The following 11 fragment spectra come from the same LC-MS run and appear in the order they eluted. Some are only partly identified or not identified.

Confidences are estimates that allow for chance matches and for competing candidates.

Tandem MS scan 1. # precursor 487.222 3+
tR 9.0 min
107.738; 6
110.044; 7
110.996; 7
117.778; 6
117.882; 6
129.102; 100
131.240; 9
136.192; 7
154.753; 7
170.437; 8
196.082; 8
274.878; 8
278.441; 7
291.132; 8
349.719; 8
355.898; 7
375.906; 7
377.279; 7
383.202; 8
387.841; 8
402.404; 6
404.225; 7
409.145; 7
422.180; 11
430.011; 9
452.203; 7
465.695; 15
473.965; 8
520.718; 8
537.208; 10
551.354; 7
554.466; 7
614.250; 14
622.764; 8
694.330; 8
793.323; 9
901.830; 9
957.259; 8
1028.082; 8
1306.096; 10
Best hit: SKWQHQQDSC(+57.02)R
P(correct): 99%
Annotated peaks:
- y3, 422.180
- y4, 537.208
- y6, 793.323
- y7^2+, 465.695
- y9^2+, 622.764
- y8-H2O^2+, 520.718
- y9-NH3^2+, 614.250

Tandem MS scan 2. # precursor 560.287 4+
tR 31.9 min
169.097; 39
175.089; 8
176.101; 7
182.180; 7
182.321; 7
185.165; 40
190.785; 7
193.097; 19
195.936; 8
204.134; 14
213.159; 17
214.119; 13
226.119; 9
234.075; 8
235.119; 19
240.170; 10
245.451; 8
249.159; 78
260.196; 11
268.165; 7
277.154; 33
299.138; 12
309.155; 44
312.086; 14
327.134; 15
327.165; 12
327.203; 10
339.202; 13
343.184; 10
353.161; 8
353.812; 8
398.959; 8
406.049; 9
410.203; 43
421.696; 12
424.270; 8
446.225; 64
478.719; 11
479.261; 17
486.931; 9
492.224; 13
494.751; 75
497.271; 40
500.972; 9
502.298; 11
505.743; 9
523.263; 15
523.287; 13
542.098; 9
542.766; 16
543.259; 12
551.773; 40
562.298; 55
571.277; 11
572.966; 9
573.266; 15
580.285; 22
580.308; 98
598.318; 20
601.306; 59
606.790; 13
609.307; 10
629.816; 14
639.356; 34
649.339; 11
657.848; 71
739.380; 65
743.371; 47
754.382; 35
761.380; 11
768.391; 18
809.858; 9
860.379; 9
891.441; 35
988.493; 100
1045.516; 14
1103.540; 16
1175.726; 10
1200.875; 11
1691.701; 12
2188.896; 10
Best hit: (+57.02)-IPAGTTYYLVNPHDHQNLK
P(correct): 70%
Runners-up: something else - 30%
Annotated peaks:
- y2, 260.196
- y4, 502.298
- y5, 639.356
- y6, 754.382
- y7, 891.441
- y7^2+, 446.225
- y8, 988.493
- y8^2+, 494.751
- y9^2+, 551.773
- y10^2+, 601.306
- y11^2+, 657.848
- y12^2+, 739.380
- b2, 268.165
- b3, 339.202
- b5, 497.271
- b6, 598.318
- b7, 761.380
- y9-H2O^2+, 542.766
- y9-NH3^2+, 543.259
- y11-NH3^2+, 649.339
- b5-H2O, 479.261
- b6-H2O, 580.308
- b7-H2O, 743.371
- a2, 240.170
- internal-PA, 169.097
- internal-LV-CO, 185.165
- internal-LV, 213.159
- internal-VN, 214.119
- internal-PAG, 226.119
- internal-PH, 235.119
- internal-YL-CO, 249.159
- internal-YL, 277.154
- internal-YY-CO, 299.138
- internal-YY, 327.134
- internal-PAGT, 327.165
- internal-LVN, 327.203

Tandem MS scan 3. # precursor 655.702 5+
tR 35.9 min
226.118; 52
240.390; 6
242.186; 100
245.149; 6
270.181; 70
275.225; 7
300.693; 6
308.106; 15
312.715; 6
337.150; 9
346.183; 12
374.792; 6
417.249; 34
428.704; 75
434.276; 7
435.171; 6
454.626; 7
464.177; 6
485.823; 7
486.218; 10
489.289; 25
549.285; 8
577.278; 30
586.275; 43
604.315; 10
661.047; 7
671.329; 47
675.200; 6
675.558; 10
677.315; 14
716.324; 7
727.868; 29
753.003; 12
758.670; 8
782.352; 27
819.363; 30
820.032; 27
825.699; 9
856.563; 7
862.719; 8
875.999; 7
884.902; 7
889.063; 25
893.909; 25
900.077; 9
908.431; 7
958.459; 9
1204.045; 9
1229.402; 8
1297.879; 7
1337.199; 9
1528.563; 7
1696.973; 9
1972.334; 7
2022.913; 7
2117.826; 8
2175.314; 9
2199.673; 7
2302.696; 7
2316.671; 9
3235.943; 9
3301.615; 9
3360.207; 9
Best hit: (+57.02)-LVFC(+57.02)PQQAEDDKC(+57.02)GDIGISIDHDDGTRR
P(correct): 75%
Runners-up: something else - 25%
Annotated peaks:
- y4, 489.289
- y4^2+, 245.149
- y5, 604.315
- y7^2+, 428.704
- y8^2+, 486.218
- y10^2+, 586.275
- y12^2+, 671.329
- y13^2+, 727.868
- y16^2+, 893.909
- y18^3+, 677.315
- y20^3+, 758.670
- y21^3+, 782.352
- y24^3+, 900.077
- b2, 270.181
- b3, 417.249
- b4, 577.278
- y16-H2O^2+, 884.902
- a2, 242.186
- a4, 549.285
- internal-PQ, 226.118
- internal-FC(+57.02), 308.106

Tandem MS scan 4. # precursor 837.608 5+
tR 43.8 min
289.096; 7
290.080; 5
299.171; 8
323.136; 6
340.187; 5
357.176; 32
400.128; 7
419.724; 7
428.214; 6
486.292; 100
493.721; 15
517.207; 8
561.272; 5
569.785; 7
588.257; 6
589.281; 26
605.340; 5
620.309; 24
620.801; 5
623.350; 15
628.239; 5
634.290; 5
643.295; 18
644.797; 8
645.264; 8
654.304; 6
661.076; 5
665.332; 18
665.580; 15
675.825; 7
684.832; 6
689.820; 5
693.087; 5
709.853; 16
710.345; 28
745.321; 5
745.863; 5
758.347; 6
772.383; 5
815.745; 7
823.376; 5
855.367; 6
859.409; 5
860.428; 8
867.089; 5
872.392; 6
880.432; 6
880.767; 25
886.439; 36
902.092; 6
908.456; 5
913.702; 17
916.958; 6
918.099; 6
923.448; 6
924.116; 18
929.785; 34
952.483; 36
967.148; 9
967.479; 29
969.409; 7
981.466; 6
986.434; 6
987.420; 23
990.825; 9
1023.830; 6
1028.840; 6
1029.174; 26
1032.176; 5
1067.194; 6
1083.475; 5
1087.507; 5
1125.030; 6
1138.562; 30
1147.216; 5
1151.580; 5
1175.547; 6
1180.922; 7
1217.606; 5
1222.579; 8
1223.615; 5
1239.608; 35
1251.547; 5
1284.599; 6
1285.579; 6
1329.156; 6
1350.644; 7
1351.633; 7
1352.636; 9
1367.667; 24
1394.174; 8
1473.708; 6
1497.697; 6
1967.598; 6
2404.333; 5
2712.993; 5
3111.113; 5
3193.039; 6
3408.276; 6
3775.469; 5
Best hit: LNEC(+57.02)QLNNLN(+0.98)ALEPDHRVESEGGLIQTWNSQHPELK
P(correct): 60%
Runners-up: LNEC(+57.02)QLNN(+0.98)LNALEPDHRVESEGGLIQTWNSQHPELK - 20%; something else - 20%
Same sequence; the site is what is uncertain.
Annotated peaks, assuming the first:
- y4, 486.292
- y5, 623.350
- y7^2+, 419.724
- y8, 952.483
- y9, 1138.562
- y9^2+, 569.785
- y10, 1239.608
- y10^2+, 620.309
- y11, 1367.667
- y21^3+, 815.745
- y23^2+, 1329.156
- y23^3+, 886.439
- y25^3+, 967.148
- y26^3+, 990.825
- y27^3+, 1029.174
- b3, 357.176
- b4, 517.207
- b5, 645.264
- b6, 758.347
- b7, 872.392
- b8, 986.434
- b11, 1285.579
- b24^2+, 1352.636
- b24^3+, 902.092
- y5-H2O, 605.340
- y9-NH3^2+, 561.272
- y10-NH3, 1222.579
- y11-NH3, 1350.644
- y11-NH3^2+, 675.825
- b5-NH3, 628.239
- b7-NH3, 855.367
- b8-NH3, 969.409
- internal-C(+57.02)Q, 289.096
- internal-EC(+57.02), 290.080
- internal-LEP, 340.187
- y25^3+ isotope, 967.479

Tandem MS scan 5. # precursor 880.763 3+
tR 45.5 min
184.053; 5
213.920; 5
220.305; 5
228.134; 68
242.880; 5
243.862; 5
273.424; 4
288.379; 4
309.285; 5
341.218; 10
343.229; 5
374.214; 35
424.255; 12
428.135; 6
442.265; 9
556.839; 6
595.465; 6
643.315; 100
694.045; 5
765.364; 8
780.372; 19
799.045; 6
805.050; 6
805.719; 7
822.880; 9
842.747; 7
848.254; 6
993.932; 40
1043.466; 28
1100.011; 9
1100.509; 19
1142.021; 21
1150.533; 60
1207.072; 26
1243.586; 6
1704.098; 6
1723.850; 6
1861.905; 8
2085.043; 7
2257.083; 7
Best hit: (+43.01)-AILTLVNNDDRDSYNLHPGDAQR
P(correct): 30%
Runners-up: something else - 70%
Annotated peaks:
- y3, 374.214
- y6, 643.315
- y7, 780.372
- y17^2+, 993.932
- y18^2+, 1043.466
- y19^2+, 1100.011
- y20^2+, 1150.533
- y21^2+, 1207.072
- y21^3+, 805.050
- y22^3+, 842.747
- b2, 228.134
- b3, 341.218
- b4, 442.265
- y20-NH3^2+, 1142.021
- b4-H2O, 424.255
- y19^2+ isotope, 1100.509

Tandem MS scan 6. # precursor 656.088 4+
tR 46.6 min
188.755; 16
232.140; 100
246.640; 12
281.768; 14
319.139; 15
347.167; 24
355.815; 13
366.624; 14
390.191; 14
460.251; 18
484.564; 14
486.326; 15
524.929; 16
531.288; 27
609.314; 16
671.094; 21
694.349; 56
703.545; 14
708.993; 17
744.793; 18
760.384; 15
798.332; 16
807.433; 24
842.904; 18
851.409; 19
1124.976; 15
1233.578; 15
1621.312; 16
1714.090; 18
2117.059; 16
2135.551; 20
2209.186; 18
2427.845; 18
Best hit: KNAMFVPHYNLNANSIIYALN(+0.98)GR
P(correct): 90%
Annotated peaks:
- y2, 232.140
- y3, 347.167
- y4, 460.251
- y5, 531.288
- y6, 694.349
- y7, 807.433
- b15^2+, 851.409
- b15-NH3^2+, 842.904

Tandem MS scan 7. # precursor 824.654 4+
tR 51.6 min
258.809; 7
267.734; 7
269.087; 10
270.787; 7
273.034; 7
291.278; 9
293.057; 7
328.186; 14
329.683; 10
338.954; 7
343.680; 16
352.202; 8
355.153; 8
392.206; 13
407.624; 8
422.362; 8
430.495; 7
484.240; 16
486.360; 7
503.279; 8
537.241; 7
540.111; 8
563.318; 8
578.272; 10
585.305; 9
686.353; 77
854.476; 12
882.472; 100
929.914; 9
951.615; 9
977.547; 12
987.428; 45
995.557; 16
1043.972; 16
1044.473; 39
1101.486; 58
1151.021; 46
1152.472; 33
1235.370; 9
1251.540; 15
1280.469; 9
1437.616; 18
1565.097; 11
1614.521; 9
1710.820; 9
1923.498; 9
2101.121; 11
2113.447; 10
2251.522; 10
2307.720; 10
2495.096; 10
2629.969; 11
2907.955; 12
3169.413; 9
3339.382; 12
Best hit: TPLM(+15.99)QVPVLVDLN(+0.98)GNHLWVNC(+57.02)EQHYSSK
P(correct): 85%
Runners-up: something else - 15%
Annotated peaks:
- y4, 484.240
- y9, 1152.472
- y10, 1251.540
- y11, 1437.616
- y15^2+, 929.914
- y16^2+, 987.428
- y17^2+, 1043.972
- y18^2+, 1101.486
- y19^2+, 1151.021
- b6, 686.353
- b8, 882.472
- b9, 995.557
- b9-H2O, 977.547
- a8, 854.476
- internal-LVD, 328.186
- internal-PLM(+15.99)QV, 585.305
- y17^2+ isotope, 1044.473

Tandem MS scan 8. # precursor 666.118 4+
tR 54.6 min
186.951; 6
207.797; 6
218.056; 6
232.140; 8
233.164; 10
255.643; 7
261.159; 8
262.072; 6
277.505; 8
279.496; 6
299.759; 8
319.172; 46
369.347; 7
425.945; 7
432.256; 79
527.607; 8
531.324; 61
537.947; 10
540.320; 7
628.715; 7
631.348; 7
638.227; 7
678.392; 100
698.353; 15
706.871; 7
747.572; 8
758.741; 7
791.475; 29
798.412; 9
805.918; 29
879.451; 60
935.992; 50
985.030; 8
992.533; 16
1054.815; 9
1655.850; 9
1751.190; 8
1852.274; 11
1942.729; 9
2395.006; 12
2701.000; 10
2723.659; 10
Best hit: SKPNTILLPHHADADFLLFVLSGR
P(correct): 90%
Annotated peaks:
- y2, 232.140
- y3, 319.172
- y4, 432.256
- y5, 531.324
- y6, 678.392
- y7, 791.475
- b15^2+, 805.918
- b16^2+, 879.451
- b17^2+, 935.992
- b18^2+, 992.533
- internal-FL-CO, 233.164
- internal-FL, 261.159

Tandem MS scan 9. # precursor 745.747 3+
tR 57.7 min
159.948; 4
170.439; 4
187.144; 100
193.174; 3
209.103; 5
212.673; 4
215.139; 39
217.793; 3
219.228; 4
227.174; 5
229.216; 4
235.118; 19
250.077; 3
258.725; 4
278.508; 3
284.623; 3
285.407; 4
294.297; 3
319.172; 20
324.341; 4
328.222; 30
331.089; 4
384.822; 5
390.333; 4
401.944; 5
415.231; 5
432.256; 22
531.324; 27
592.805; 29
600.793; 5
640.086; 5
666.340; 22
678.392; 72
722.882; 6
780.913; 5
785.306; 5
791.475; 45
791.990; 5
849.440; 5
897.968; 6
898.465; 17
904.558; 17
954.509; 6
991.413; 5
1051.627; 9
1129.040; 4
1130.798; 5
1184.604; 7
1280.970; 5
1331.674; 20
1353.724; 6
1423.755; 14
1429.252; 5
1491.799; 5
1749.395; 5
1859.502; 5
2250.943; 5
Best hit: TILLPHHADADFLLFVLSGR
P(correct): 99%
Annotated peaks:
- y3, 319.172
- y4, 432.256
- y5, 531.324
- y6, 678.392
- y7, 791.475
- y8, 904.558
- y9, 1051.627
- y13, 1423.755
- y14^2+, 780.913
- y15^2+, 849.440
- y16^2+, 897.968
- y17^2+, 954.509
- b2, 215.139
- b3, 328.222
- b11, 1184.604
- b11^2+, 592.805
- b12, 1331.674
- b12^2+, 666.340
- b13^2+, 722.882
- y4-NH3, 415.231
- a2, 187.144
- internal-HA, 209.103
- internal-IL, 227.174
- internal-PH, 235.118

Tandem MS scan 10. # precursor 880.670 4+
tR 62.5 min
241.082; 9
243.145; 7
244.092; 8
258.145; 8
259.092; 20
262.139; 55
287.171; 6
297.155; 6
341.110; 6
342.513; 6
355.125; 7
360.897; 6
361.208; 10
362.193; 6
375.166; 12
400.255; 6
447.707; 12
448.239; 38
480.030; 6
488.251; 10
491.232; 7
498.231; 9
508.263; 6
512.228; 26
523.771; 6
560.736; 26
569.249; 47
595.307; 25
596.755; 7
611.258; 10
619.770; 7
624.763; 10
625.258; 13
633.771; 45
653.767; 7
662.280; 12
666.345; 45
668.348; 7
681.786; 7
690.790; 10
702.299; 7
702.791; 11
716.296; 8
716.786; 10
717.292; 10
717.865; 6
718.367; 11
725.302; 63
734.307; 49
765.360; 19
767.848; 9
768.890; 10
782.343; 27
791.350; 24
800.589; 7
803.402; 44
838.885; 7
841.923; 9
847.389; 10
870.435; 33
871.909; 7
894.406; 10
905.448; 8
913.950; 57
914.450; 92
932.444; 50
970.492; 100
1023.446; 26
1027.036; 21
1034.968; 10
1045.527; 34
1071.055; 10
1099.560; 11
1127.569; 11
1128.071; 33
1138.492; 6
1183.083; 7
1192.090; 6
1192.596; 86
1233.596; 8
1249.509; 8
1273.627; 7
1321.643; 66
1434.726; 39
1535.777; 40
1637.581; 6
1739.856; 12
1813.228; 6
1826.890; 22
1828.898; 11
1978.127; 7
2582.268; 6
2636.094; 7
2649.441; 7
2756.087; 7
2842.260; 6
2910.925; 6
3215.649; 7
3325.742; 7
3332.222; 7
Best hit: GK(+57.02)HQQEEENEGGSILSGFTLEFLEHAFSVDK
P(correct): 45%
Runners-up: GKH(+57.02)QQEEENEGGSILSGFTLEFLEHAFSVDK - 20%; (+57.02)-GKHQQEEENEGGSILSGFTLEFLEHAFSVDK - 10%; something else - 25%
Same sequence; the site is what is uncertain.
Annotated peaks, assuming the first:
- y2, 262.139
- y3, 361.208
- y4, 448.239
- y5, 595.307
- y6, 666.345
- y7, 803.402
- y8, 932.444
- y9, 1045.527
- y10, 1192.596
- y11, 1321.643
- y12, 1434.726
- y12^2+, 717.865
- y13, 1535.777
- y14^2+, 841.923
- y15, 1739.856
- y15^2+, 870.435
- y16, 1826.890
- y16^2+, 913.950
- y17^2+, 970.492
- y18^2+, 1027.036
- y21^2+, 1127.569
- y22^2+, 1192.090
- b2, 243.145
- b4, 508.263
- b6, 765.360
- b7, 894.406
- b7^2+, 447.707
- b8, 1023.446
- b8^2+, 512.228
- b9^2+, 569.249
- b10^2+, 633.771
- b11^2+, 662.280
- b12^2+, 690.790
- b13^2+, 734.307
- b15^2+, 847.389
- y22-H2O^2+, 1183.083
- b3-H2O, 362.193
- b4-NH3, 491.232
- b9-NH3^2+, 560.736
- b10-NH3, 1249.509
- b10-H2O^2+, 624.763
- b10-NH3^2+, 625.258
- b11-NH3^2+, 653.767
- b12-H2O^2+, 681.786
- b13-H2O^2+, 725.302
- b14-NH3^2+, 782.343
- b15-NH3^2+, 838.885
- b19-NH3^2+, 1034.968
- internal-EE-H2O, 241.082
- internal-EN, 244.092
- internal-GSI, 258.145
- internal-EE, 259.092
- y12^2+ isotope, 718.367
- y16^2+ isotope, 914.450

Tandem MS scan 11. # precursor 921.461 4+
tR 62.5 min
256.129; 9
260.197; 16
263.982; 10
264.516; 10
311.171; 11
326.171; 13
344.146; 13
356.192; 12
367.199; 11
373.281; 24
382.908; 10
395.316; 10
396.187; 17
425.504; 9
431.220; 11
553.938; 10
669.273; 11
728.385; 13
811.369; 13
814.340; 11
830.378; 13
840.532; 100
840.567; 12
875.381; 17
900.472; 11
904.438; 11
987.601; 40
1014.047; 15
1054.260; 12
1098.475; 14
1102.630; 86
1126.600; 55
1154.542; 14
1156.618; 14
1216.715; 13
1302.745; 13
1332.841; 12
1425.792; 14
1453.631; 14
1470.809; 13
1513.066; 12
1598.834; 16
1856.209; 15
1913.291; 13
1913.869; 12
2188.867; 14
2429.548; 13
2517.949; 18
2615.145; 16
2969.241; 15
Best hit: unidentified

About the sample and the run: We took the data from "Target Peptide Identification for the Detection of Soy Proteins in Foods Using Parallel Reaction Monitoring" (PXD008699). The origin of the sample is Glycine max. The sample: material: seed (soy ingredient); extract: Tris-HCl urea DTT PVPP buffer, tryptic digest. enzyme=trypsin. Which instrument and fragmentation? Q Exactive and HCD.